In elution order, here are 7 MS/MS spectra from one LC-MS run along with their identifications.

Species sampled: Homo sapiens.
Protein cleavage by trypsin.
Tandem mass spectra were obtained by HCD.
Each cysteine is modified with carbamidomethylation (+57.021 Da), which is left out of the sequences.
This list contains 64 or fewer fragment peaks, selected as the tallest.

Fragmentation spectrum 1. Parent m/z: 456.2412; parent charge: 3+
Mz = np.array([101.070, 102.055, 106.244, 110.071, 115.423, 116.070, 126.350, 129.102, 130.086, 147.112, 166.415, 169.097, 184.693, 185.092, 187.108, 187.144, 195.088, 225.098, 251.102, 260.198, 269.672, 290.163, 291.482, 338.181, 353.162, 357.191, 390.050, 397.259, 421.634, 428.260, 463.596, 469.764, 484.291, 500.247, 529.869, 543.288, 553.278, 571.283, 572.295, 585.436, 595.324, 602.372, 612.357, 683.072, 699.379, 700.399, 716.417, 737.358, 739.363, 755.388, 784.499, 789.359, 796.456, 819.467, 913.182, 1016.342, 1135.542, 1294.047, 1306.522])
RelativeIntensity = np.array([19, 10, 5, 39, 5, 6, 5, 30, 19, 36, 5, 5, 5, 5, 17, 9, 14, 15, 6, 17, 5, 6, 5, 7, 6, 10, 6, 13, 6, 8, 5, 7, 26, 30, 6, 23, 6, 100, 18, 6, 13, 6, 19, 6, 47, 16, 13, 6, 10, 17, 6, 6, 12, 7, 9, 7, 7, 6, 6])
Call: DVREAPSQSHLK
Confidence: very high
Modifications: none; Formula: C57H95N19O20; Matched intensity: 65%; Bonds covered: 8 of 11; Protein match: PH and SEC7 domain-containing protein 3 (PSD3, Q9NYI0)
Fragment ions: {"b5": 571.283, "y6": 699.379, "imm(H)": 110.071, "y1": 147.112, "b4": 500.247, "y1-H2O": 129.102, "y4": 484.291, "a5": 543.288, "imm(Q)": 101.070, "y5": 612.357, "y1-NH3": 130.086, "a2": 187.108, "y2": 260.198, "internal SH": 225.098, "y3": 397.259, "y5-NH3": 595.324, "imm(E)": 102.055, "internal REA": 357.191, "internal SHL": 338.181, "b7-H2O": 737.358, "b5-H2O": 553.278, "internal PS": 185.092, "internal AP": 169.097}

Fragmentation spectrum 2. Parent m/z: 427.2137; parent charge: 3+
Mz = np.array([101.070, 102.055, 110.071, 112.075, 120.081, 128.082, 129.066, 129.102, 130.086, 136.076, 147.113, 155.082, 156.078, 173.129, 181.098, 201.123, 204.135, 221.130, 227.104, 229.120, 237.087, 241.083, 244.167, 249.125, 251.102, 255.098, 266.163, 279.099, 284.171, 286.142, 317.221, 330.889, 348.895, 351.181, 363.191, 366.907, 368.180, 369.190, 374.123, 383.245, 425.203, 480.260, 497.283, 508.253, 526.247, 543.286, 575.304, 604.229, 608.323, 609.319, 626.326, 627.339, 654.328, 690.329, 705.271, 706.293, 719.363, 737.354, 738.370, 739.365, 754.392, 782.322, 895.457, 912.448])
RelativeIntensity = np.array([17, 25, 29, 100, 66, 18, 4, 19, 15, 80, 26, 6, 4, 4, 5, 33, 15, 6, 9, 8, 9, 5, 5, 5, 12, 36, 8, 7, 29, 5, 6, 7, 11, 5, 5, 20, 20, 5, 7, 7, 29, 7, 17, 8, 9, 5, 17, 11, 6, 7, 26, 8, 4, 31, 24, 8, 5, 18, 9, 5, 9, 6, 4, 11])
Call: [+42.0106]-PDLGTQENVHK
Confidence: very high
Modifications: acetylation on the N-terminus; Formula: C54H86N16O20; Matched intensity: 52%; Bonds covered: 8 of 10; Protein match: Phosphatidylinositol transfer protein alpha isoform (PITPNA, Q00169)
Fragment ions: {"a1": 112.075, "b2": 255.098, "internal DL-CO": 201.123, "b4": 425.203, "imm(H)": 110.071, "y2": 284.171, "y5": 626.326, "y1": 147.113, "imm(E)": 102.055, "b3": 368.180, "y1-H2O": 129.102, "y6-NH3": 737.354, "imm(Q)": 101.070, "y4": 497.283, "y1-NH3": 130.086, "y8": 912.448, "b5": 526.247, "b2-H2O": 237.087, "y6": 754.392, "a2": 227.104, "internal DL": 229.120, "y2-H2O": 266.163, "y4-NH3": 480.260}

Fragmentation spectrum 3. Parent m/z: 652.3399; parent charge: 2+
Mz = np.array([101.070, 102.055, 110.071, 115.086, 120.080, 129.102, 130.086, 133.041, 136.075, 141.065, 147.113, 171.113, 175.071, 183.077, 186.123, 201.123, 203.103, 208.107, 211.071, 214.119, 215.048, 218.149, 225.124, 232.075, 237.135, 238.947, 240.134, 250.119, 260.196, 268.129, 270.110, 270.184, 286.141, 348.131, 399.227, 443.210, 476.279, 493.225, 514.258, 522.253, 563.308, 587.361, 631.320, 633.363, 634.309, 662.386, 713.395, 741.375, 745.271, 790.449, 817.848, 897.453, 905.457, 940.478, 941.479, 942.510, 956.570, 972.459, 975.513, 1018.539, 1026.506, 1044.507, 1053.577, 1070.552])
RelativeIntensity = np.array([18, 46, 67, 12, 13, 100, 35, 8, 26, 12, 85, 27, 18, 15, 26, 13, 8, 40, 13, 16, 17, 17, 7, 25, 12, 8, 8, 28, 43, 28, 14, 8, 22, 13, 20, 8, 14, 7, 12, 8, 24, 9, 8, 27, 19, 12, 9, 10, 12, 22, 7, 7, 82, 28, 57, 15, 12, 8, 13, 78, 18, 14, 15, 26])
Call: [+42.0106]-DKLDQVSSEIK
Confidence: very high
Modifications: acetylation on the N-terminus; Formula: C55H94N14O22; Matched intensity: 43%; Bonds covered: 7 of 10; Protein match: Very-long-chain 3-oxoacyl-CoA reductase (HSD17B12, Q53GQ0)
Fragment ions: {"y1-H2O": 129.102, "y1": 147.113, "y8": 905.457, "y9": 1018.539, "imm(E)": 102.055, "y2": 260.196, "y1-NH3": 130.086, "b2-H2O": 268.129, "y5": 563.308, "b2": 286.141, "b3": 399.227, "imm(Q)": 101.070, "y4": 476.279, "b4": 514.258, "b6": 741.375}

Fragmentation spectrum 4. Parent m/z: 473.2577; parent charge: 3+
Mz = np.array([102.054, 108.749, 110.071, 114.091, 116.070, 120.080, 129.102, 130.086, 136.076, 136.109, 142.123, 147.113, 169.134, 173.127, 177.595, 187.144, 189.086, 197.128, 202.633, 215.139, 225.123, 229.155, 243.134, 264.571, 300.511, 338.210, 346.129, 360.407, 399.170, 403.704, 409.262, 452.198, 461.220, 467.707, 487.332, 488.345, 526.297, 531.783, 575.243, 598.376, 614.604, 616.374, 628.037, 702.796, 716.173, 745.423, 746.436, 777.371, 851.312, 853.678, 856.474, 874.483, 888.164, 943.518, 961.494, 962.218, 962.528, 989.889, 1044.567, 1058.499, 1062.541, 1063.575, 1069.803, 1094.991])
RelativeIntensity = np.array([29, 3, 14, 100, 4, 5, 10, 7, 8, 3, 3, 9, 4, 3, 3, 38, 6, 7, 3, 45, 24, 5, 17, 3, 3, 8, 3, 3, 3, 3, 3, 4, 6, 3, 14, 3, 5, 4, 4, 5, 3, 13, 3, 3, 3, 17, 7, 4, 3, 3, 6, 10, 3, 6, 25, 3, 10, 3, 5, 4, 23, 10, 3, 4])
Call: [+42.0106]-VTLTSEEEARLK
Confidence: very high
Modifications: acetylation on the N-terminus; Formula: C60H104N16O23; Matched intensity: 60%; Bonds covered: 7 of 11; Protein match: L-lactate dehydrogenase A chain (LDHA, P00338)
Fragment ions: {"a1": 114.091, "a2": 215.139, "imm(E)": 102.054, "y8": 961.494, "b2-H2O": 225.123, "y9": 1062.541, "y6": 745.423, "b2": 243.134, "y4": 487.332, "y5": 616.374, "y1-H2O": 129.102, "y1": 147.113, "b3-H2O": 338.210, "y1-NH3": 130.086, "internal TS": 189.086, "y5-H2O": 598.376, "b5-H2O": 526.297, "y9++": 531.783}

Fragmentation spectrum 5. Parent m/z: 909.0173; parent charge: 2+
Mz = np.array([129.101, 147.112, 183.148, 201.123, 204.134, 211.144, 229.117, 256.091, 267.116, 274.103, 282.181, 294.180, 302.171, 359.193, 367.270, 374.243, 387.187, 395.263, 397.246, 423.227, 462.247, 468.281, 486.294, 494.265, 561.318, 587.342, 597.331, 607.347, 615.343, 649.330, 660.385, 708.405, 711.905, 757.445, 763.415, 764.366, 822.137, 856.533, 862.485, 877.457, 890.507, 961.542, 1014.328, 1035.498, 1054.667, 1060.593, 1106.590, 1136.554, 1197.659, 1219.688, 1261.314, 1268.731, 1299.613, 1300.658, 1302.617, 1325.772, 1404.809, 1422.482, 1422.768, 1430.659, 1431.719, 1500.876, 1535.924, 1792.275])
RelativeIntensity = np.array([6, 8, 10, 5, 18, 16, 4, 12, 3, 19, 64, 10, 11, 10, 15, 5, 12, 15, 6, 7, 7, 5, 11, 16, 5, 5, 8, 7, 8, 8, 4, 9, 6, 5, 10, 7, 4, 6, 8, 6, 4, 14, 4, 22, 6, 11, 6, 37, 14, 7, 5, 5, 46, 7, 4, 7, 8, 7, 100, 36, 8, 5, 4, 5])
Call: PLALPGAHVVVTGGSSGIGK
Confidence: high
Modifications: none; Formula: C81H137N23O24; Matched intensity: 42%; Bonds covered: 9 of 19; Protein match: 3-ketodihydrosphingosine reductase (KDSR, Q06136)
Fragment ions: {"y16": 1422.768, "b3": 282.181, "y2": 204.134, "b2": 211.144, "b4": 395.263, "a4": 367.270, "y11": 961.542, "y13": 1197.659, "y12": 1060.593, "a2": 183.148, "y1": 147.112, "y10-NH3++": 423.227, "internal PGAHV": 462.247, "y1-H2O": 129.101, "y4": 374.243, "internal PGAHVV": 561.318, "b8": 757.445}

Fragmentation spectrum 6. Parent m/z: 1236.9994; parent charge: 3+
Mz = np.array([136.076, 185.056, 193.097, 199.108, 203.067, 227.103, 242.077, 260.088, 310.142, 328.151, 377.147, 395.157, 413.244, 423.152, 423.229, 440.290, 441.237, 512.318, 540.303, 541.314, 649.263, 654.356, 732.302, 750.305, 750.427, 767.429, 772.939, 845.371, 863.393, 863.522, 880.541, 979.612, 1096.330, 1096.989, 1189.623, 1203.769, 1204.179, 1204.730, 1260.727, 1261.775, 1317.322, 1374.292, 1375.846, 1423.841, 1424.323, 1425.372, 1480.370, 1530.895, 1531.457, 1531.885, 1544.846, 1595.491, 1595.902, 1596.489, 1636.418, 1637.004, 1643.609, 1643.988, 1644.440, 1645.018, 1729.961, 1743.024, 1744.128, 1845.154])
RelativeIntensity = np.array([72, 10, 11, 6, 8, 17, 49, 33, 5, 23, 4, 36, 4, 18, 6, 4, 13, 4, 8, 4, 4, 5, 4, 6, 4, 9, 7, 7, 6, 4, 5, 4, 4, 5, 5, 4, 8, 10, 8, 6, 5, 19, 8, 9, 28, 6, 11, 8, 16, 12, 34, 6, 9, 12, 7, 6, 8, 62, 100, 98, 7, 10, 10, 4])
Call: DSGYPETLVNLIVLSQHLGKPPEVTNRYLSQLK
Confidence: high
Modifications: none; Formula: C167H270N44O51; Matched intensity: 45%; Bonds covered: 11 of 32; Protein match: Coatomer subunit epsilon (COPE, O14579)
Fragment ions: {"imm(Y)": 136.076, "b3-H2O": 242.077, "a4": 395.157, "y13": 1544.846, "b3": 260.088, "internal PET": 328.151, "y24++": 1374.292, "b4": 423.152, "internal PETL": 441.237, "y26++": 1480.370, "b2-H2O": 185.056, "y25++": 1423.841, "y21++": 1204.179, "internal PETLV": 540.303, "y27++": 1530.895, "y22++": 1260.727, "b2": 203.067, "y15": 1729.961, "y13++": 772.939, "b8-H2O": 845.371, "b7": 750.305, "internal PPEV": 423.229, "b8": 863.393, "internal PET-H2O": 310.142, "b6": 649.263, "b7-H2O": 732.302, "internal LVNL": 440.290}

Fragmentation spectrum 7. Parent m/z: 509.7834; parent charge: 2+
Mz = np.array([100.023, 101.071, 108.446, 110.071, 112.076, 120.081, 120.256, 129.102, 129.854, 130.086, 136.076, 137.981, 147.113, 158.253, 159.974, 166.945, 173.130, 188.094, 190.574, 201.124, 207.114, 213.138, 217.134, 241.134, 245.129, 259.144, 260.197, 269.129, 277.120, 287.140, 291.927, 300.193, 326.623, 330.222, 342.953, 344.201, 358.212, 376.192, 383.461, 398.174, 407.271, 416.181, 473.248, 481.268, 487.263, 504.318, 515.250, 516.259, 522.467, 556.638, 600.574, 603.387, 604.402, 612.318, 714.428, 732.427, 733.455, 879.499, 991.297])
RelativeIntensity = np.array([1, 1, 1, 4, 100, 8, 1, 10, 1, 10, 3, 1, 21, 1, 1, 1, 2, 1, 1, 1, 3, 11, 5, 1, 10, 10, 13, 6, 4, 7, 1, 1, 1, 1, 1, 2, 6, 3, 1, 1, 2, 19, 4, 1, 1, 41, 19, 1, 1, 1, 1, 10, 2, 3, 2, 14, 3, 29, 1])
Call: [+42.0106]-PFEVPFLK
Confidence: very high
Modifications: acetylation on the N-terminus; Formula: C52H75N9O12; Matched intensity: 82%; Bonds covered: 6 of 7; Protein match: ADP-sugar pyrophosphatase (NUDT5, Q9UKK9)
Fragment ions: {"a1": 112.076, "y4": 504.318, "y7": 879.499, "y1": 147.113, "b3": 416.181, "b4": 515.250, "y6": 732.427, "y2": 260.197, "a2": 259.144, "y1-H2O": 129.102, "y1-NH3": 130.086, "y5": 603.387, "internal PF": 245.129, "imm(F)": 120.081, "b2": 287.140, "internal PFL": 358.212, "b2-H2O": 269.129, "internal PF-CO": 217.134, "internal FE": 277.120, "b3-H2O": 398.174}